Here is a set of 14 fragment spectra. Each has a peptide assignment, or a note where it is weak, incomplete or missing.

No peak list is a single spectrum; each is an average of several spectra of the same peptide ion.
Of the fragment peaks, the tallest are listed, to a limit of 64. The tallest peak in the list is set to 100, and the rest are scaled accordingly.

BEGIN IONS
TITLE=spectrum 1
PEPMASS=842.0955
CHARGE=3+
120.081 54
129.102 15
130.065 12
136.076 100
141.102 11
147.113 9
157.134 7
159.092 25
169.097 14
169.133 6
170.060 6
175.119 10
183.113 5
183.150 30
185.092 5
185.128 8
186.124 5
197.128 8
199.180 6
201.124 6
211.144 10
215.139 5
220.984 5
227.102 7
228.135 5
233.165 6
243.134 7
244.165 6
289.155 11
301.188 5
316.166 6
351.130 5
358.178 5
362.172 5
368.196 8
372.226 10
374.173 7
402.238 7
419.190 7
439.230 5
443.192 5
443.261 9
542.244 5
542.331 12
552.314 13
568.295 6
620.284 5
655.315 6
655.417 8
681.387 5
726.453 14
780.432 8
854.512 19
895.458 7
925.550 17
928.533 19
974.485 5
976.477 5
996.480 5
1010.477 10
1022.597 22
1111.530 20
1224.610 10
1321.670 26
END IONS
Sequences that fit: {"LFIDNFDKY(+28.99)TDTPAGAALVAAGPK": "strong"}
Calculated monoisotopic mass: 2523.2646 Da; Order not fixed by the main ion series: L1-T12, G15-A16
Annotated peaks: [(136.076, "Imm-Y"), (120.081, "Imm-F"), (1022.597, "y(12)"), (854.512, "y(10)"), (925.550, "y(11)"), (129.102, "y(1)-H2O"), (169.097, "int. PA"), (726.453, "y(8)"), (542.331, "y(6)"), (141.102, "int. PA-CO"), (372.226, "y(4)"), (443.261, "y(5)"), (147.113, "y(1)"), (655.417, "y(7)"), (185.128, "int. AL"), (368.196, "int. PAGAA"), (157.134, "int. AL-CO"), (244.165, "y(2)"), (233.165, "a(2)"), (976.477, "b(8)-NH3"), (301.188, "y(3)")]

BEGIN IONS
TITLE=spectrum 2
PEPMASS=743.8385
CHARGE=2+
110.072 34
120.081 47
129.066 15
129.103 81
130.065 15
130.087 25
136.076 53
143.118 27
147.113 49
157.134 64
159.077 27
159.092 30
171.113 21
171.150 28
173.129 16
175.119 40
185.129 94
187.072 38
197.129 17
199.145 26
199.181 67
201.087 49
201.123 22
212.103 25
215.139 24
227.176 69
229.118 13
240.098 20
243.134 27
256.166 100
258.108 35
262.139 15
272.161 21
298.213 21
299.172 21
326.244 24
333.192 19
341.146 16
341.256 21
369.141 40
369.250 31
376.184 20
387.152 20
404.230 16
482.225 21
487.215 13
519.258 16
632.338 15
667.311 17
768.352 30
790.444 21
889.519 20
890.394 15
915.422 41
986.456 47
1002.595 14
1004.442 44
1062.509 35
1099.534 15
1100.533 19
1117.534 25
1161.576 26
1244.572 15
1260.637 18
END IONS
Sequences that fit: {"EGAELAF(+0.98)TYQNDK": "very strong"}
Calculated monoisotopic mass: 1485.6624 Da; Order not fixed by the main ion series: E1-G2, L5-F7, Y9-Q10
Annotated peaks: [(129.103, "y(1)-H2O"), (136.076, "Imm-Y"), (147.113, "y(1)"), (120.081, "Imm-F"), (369.141, "b(4)-H2O"), (187.072, "b(2)"), (258.108, "b(3)"), (768.352, "y(6)"), (159.077, "a(2)"), (130.087, "y(1)-NH3"), (482.225, "b(5)-H2O"), (387.152, "b(4)"), (376.184, "y(3)"), (240.098, "b(3)-H2O"), (1100.533, "y(9)"), (667.311, "y(5)"), (262.139, "y(2)"), (487.215, "y(4)-NH3")]

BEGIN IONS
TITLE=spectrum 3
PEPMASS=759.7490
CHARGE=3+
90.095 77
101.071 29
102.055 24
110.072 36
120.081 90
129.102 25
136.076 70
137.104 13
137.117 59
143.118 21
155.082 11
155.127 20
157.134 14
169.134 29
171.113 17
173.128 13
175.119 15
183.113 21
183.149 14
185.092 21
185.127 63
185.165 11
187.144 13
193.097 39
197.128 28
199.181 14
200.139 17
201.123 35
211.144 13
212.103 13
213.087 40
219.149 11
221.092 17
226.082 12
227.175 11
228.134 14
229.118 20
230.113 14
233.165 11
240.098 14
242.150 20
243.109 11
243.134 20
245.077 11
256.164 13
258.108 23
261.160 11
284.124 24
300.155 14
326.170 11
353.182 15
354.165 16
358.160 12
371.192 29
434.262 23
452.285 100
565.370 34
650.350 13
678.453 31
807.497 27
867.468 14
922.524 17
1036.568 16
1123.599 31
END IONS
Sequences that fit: {"QELLTTLQNLSNDELLPVAR(+10.01)": "very strong"}
Calculated monoisotopic mass: 2276.2251 Da; Order not fixed by the main ion series: Q1-E2, L4-L10, P17-V18
Annotated peaks: [(452.285, "y(4)"), (185.127, "y(1)"), (565.370, "y(5)"), (1123.599, "y(10)"), (678.453, "y(6)"), (371.192, "b(3)"), (101.071, "a(1)"), (807.497, "y(7)"), (102.055, "Imm-E"), (258.108, "b(2)"), (922.524, "y(8)"), (1036.568, "y(9)"), (354.165, "b(3)-NH3"), (353.182, "b(3)-H2O"), (230.113, "a(2)"), (240.098, "b(2)-H2O"), (256.164, "y(2)"), (358.160, "int. DEL")]

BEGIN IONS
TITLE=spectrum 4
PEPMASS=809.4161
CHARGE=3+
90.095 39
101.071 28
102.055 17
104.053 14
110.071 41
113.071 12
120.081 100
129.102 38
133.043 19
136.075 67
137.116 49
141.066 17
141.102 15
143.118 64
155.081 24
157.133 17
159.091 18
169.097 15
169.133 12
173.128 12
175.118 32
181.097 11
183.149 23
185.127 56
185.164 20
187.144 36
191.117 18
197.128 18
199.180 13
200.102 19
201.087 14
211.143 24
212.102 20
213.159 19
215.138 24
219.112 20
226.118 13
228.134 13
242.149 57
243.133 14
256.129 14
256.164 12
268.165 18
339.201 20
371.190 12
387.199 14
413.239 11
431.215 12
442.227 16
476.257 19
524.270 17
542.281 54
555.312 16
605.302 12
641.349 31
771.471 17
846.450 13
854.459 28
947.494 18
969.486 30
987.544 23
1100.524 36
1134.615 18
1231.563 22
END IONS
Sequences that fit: {"TINPTGIISIGPWQDLDEPHGR(+10.01)": "weak"}
Annotated peaks: [(242.149, "y(2)"), (185.127, "y(1)"), (110.071, "Imm-H"), (187.144, "a(2)"), (101.071, "Imm-Q"), (215.138, "b(2)"), (476.257, "y(4)"), (197.128, "b(2)-H2O"), (159.091, "Imm-W"), (102.055, "Imm-E"), (605.302, "y(5)")]

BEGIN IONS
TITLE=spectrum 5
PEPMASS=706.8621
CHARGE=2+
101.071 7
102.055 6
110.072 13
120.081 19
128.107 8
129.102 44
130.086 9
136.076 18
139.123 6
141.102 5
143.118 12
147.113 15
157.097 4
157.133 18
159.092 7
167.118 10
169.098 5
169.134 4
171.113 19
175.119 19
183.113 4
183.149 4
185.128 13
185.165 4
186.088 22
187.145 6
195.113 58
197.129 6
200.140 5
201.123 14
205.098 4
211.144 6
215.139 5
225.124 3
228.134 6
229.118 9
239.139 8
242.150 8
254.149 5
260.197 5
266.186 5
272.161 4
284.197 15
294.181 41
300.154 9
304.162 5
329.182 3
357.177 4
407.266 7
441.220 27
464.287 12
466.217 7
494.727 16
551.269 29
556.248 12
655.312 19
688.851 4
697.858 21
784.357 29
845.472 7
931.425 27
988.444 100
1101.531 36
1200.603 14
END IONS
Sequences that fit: {"(+42.01)-LGVLGFEVDHER": "very strong"}
Calculated monoisotopic mass: 1411.7096 Da; Order not fixed by the main ion series: L1-G2
Annotated peaks: [(988.444, "y(8)"), (195.113, "b(2)-H2O"), (129.102, "int. GV-CO"), (294.181, "b(3)-H2O"), (1101.531, "y(9)"), (551.269, "y(9)++"), (784.357, "y(6)"), (931.425, "y(7)"), (441.220, "y(3)"), (697.858, "precursor-H2O++"), (171.113, "int. LG"), (175.119, "y(1)"), (120.081, "Imm-F"), (655.312, "y(5)"), (494.727, "y(8)++"), (284.197, "a(3)"), (1200.603, "y(10)"), (201.123, "int. EV-CO"), (185.128, "a(2)"), (110.072, "Imm-H"), (556.248, "y(4)"), (464.287, "b(5)-H2O"), (143.118, "int. LG-CO"), (229.118, "int. EV"), (128.107, "a(1)"), (407.266, "b(4)-H2O"), (466.217, "y(7)++"), (102.055, "Imm-E"), (304.162, "y(2)"), (205.098, "int. GF"), (157.097, "int. GV")]

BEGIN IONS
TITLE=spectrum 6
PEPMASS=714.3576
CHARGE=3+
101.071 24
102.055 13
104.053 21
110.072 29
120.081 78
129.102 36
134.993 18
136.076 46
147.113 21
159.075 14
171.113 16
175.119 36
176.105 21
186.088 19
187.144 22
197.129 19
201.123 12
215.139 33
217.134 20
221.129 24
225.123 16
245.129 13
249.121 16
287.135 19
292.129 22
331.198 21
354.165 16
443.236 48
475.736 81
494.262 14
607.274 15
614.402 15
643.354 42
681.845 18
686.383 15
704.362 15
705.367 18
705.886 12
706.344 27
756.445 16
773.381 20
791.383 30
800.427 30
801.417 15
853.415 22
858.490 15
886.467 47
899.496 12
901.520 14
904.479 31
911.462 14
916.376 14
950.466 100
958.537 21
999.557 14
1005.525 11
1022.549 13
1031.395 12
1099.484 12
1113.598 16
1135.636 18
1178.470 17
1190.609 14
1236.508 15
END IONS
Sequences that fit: {"KFT(+43.01)GEVSLTGQPFVM(+15.99)EPSK": "strong"}
Calculated monoisotopic mass: 2140.0511 Da; Order not fixed by the main ion series: K1-Q11, M15-E16, P17-S18
Annotated peaks: [(950.466, "y(8)"), (475.736, "y(8)++"), (120.081, "Imm-F"), (886.467, "y(8)-CH4SO"), (129.102, "y(1)-H2O"), (706.344, "y(6)"), (101.071, "Imm-Q"), (853.415, "y(7)"), (147.113, "y(1)"), (104.053, "Imm-M"), (331.198, "y(3)"), (287.135, "int. TGQ"), (607.274, "y(5)"), (102.055, "Imm-E")]

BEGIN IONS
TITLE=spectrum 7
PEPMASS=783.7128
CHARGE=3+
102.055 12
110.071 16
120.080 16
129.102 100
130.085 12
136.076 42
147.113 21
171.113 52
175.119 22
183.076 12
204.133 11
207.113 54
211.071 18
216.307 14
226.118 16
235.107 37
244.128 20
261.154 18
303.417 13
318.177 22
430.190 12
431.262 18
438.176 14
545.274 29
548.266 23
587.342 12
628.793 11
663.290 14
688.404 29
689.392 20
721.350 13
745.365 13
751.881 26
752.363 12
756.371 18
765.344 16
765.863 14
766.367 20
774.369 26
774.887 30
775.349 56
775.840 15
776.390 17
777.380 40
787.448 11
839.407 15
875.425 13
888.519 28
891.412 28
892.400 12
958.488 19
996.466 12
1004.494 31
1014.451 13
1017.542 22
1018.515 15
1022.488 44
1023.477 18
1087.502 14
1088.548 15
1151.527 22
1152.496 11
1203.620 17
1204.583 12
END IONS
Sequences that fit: {"DAK(+43.01)DQAGIDKIM(+15.99)IDLDGTENK": "moderate", "DAKDQAGIDK(+43.01)IM(+15.99)IDLDGTENK": "very weak"}
Too few site-determining ions to place the modification firmly.
Annotated peaks (top candidate): [(129.102, "y(1)-H2O"), (1004.494, "y(9)"), (891.412, "y(8)"), (548.266, "y(5)"), (1151.527, "y(10)"), (147.113, "y(1)"), (244.128, "y(2)-NH3"), (261.154, "y(2)"), (776.390, "y(7)"), (839.407, "y(15)++"), (663.290, "y(6)"), (721.350, "b(13)-NH3++"), (745.365, "y(13)-H2O++"), (130.085, "y(1)-NH3"), (996.466, "y(18)++"), (102.055, "Imm-E"), (892.400, "b(16)-H2O++")]

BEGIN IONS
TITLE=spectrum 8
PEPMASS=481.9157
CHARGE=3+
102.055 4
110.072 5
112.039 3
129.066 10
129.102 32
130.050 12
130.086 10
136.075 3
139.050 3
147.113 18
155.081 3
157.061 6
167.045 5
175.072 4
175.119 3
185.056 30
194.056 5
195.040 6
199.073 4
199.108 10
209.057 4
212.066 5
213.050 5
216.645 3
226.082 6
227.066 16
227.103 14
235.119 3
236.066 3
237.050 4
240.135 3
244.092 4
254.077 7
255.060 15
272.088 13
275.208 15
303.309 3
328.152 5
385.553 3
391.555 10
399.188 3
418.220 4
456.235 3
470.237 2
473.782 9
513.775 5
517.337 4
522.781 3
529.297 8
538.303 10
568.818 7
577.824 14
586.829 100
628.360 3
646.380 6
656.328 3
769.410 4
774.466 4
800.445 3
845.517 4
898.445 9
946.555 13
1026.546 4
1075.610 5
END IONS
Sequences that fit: {"(+42.01)-DNPETAKEIEKK": "very strong"}
Calculated monoisotopic mass: 1442.7253 Da; Order not fixed by the main ion series: D1-N2, I9-E10
Annotated peaks: [(586.829, "y(10)++"), (129.102, "y(1)-H2O"), (147.113, "y(1)"), (275.208, "y(2)"), (255.060, "b(2)-NH3"), (227.103, "int. PE"), (577.824, "y(10)-H2O++"), (946.555, "y(8)"), (272.088, "b(2)"), (130.050, "a(1)"), (391.555, "y(10)+++"), (199.108, "int. PE-CO"), (538.303, "y(9)++"), (130.086, "y(1)-NH3"), (473.782, "y(8)++"), (529.297, "y(9)-H2O++"), (254.077, "b(2)-H2O"), (646.380, "y(5)"), (328.152, "int. PET"), (1075.610, "y(9)"), (102.055, "Imm-E"), (845.517, "y(7)"), (517.337, "y(4)"), (774.466, "y(6)"), (244.092, "a(2)"), (628.360, "y(5)-H2O"), (399.188, "int. PETA"), (656.328, "int. PETAKE")]

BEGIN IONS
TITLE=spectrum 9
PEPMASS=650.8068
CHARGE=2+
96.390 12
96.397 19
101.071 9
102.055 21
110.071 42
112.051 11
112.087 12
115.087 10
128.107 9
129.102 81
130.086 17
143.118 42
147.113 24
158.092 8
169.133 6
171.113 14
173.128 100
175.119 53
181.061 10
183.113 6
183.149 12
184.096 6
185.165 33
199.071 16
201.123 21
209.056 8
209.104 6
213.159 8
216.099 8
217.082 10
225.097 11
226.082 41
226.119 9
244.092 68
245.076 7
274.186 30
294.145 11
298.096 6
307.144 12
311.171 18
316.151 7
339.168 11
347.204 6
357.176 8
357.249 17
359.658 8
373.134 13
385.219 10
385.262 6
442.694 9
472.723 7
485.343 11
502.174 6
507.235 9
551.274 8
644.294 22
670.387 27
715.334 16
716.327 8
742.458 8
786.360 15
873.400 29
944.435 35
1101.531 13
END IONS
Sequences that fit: {"ENIASAAHC(+57.02)ATR": "very strong"}
Calculated monoisotopic mass: 1299.5990 Da; Order not fixed by the main ion series: E1-N2, A10-T11
Annotated peaks: [(244.092, "b(2)"), (175.119, "y(1)"), (110.071, "Imm-H"), (226.082, "b(2)-H2O"), (944.435, "y(9)"), (873.400, "y(8)"), (644.294, "y(5)"), (102.055, "a(1)"), (715.334, "y(6)"), (786.360, "y(7)"), (112.087, "Imm-R-NH3"), (339.168, "b(3)-H2O"), (507.235, "y(4)"), (357.176, "b(3)"), (216.099, "a(2)"), (158.092, "y(1)-NH3"), (716.327, "y(6) M+1"), (472.723, "y(9)++"), (347.204, "y(3)")]

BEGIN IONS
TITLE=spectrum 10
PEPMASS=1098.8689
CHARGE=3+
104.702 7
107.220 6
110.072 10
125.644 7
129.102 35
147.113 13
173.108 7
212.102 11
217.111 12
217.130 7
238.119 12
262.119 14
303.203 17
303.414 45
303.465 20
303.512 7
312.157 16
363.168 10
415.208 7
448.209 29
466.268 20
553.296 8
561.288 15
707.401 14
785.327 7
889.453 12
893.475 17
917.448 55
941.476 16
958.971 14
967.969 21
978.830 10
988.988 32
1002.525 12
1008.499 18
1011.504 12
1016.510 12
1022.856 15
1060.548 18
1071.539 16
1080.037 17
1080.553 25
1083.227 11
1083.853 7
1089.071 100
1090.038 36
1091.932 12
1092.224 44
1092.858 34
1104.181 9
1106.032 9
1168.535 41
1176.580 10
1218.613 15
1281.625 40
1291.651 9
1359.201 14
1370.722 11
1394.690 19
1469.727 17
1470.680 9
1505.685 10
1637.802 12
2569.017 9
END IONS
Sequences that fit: {"MAEQAGVKFHFNTPVDQLLC(+57.02)DGEQIYGVK": "strong"}
Calculated monoisotopic mass: 3293.5849 Da; Order not fixed by the main ion series: M1-N12, P14-V15, D16-Q17, G22-E23, Q24-I25, G27-V28
Annotated peaks: [(917.448, "y(16)++"), (1168.535, "y(10)"), (1281.625, "y(11)"), (1090.038, "y(19)-NH3++"), (129.102, "y(1)-H2O"), (1092.858, "precursor-H2O+++"), (967.969, "y(17)++"), (466.268, "y(4)"), (1394.690, "y(12)"), (1008.499, "y(9)"), (303.203, "y(3)"), (893.475, "y(8)"), (312.157, "int. PVD"), (958.971, "y(17)-H2O++"), (707.401, "y(6)"), (147.113, "y(1)"), (1637.802, "y(14)"), (1016.510, "y(18)-NH3++"), (363.168, "int. FNT"), (110.072, "Imm-H"), (553.296, "int. PVDQL")]

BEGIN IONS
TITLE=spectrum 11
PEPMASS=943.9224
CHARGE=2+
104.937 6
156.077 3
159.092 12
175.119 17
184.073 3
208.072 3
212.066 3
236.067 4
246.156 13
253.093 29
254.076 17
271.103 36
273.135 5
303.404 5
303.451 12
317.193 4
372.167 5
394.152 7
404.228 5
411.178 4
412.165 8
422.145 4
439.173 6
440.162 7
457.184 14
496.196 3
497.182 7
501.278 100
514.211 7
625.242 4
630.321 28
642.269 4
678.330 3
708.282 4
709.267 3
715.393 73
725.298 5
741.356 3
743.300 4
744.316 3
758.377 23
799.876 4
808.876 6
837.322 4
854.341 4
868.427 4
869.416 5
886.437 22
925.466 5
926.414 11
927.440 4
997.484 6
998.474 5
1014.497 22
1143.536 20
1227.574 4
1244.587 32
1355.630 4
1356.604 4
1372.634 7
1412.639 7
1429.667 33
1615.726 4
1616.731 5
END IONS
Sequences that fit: {"(+43.01)-NNWGQTEQQQEPSAAR": "very strong"}
Calculated monoisotopic mass: 1885.8303 Da; Order not fixed by the main ion series: N1-W3
Annotated peaks: [(501.278, "y(5)"), (1429.667, "y(13)"), (1244.587, "y(11)"), (630.321, "y(6)"), (758.377, "y(7)"), (1014.497, "y(9)"), (886.437, "y(8)"), (1143.536, "y(10)"), (175.119, "y(1)"), (246.156, "y(2)"), (159.092, "Imm-W"), (1372.634, "y(12)"), (1412.639, "y(13)-NH3"), (372.167, "int. WGQ"), (404.228, "y(4)"), (869.416, "y(8)-NH3"), (625.242, "b(5)-H2O"), (868.427, "y(8)-H2O"), (317.193, "y(3)"), (1355.630, "y(12)-NH3"), (741.356, "y(7)-NH3")]

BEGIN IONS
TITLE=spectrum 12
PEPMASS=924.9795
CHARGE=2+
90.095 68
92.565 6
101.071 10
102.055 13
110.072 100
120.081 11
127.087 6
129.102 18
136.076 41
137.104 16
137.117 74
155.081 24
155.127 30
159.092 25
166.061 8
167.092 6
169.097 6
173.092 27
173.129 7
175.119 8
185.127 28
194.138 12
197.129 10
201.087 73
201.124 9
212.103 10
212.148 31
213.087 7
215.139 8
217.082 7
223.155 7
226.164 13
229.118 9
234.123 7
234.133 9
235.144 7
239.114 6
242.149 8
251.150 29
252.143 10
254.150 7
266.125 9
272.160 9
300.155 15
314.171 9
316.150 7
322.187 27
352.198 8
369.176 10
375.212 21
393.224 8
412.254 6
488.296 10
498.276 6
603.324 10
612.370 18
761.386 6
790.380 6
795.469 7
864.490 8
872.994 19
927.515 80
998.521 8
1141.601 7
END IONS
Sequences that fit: {"LAHAMGAHVVAFTTSEAK(+8.01)": "strong"}
Calculated monoisotopic mass: 1847.9444 Da; Order not fixed by the main ion series: L1-A2, M5-E16
Annotated peaks: [(110.072, "Imm-H"), (137.117, "y(1)-H2O"), (155.127, "y(1)"), (185.127, "b(2)"), (322.187, "b(3)"), (375.212, "b(4)-H2O"), (226.164, "y(2)"), (102.055, "Imm-E"), (120.081, "Imm-F"), (266.125, "int. GAH"), (393.224, "b(4)")]

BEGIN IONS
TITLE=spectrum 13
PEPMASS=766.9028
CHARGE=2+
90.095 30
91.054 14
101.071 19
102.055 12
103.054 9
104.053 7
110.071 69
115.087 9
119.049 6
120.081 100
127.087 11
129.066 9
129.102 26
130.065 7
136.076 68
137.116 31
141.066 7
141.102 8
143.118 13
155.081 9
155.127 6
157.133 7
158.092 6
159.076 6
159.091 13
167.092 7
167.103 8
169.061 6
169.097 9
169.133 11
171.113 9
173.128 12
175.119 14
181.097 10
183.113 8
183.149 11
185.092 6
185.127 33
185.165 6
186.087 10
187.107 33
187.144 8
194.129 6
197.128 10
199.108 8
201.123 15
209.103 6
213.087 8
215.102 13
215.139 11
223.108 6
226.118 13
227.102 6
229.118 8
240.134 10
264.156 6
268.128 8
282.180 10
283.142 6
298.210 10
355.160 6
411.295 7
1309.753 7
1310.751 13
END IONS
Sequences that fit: {"QGVFDVYTPDILR(+10.01)": "strong"}
Calculated monoisotopic mass: 1531.7910 Da; Order not fixed by the main ion series: Q1-G2, V3-D10
Annotated peaks: [(120.081, "Imm-F"), (136.076, "Imm-Y"), (185.127, "y(1)"), (101.071, "a(1)"), (298.210, "y(2)"), (186.087, "b(2)"), (268.128, "b(3)-NH3"), (411.295, "y(3)"), (169.061, "b(2)-NH3"), (158.092, "a(2)")]

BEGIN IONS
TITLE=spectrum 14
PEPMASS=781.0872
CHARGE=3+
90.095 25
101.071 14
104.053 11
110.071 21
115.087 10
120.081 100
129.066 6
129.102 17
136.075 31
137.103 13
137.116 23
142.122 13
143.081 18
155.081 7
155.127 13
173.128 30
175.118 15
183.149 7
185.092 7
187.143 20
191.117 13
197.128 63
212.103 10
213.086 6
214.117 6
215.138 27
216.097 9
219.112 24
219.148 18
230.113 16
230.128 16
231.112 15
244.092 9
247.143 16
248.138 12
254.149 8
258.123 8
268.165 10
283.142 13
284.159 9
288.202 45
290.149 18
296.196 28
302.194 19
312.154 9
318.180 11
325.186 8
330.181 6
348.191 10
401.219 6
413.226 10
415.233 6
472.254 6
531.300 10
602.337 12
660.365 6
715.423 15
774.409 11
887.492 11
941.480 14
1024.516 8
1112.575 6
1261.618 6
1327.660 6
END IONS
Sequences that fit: {"ITVFAAA(+42.05)SLTNAM(+15.99)QDIATQFK(+42.05)": "weak", "TLVTLGMHPHQAQRAQLHFR": "very weak"}
More than one sequence is compatible with the scan.
Annotated peaks (top candidate): [(120.081, "Imm-F"), (197.128, "b(2)-H2O"), (296.196, "b(3)-H2O"), (215.138, "b(2)"), (187.143, "a(2)"), (290.149, "int. FAA"), (101.071, "Imm-Q"), (104.053, "Imm-M"), (318.180, "int. VFA"), (348.191, "int. TVF"), (330.181, "int. TVF-H2O")]

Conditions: The sample derives from Escherichia coli. Dissociation method: HCD.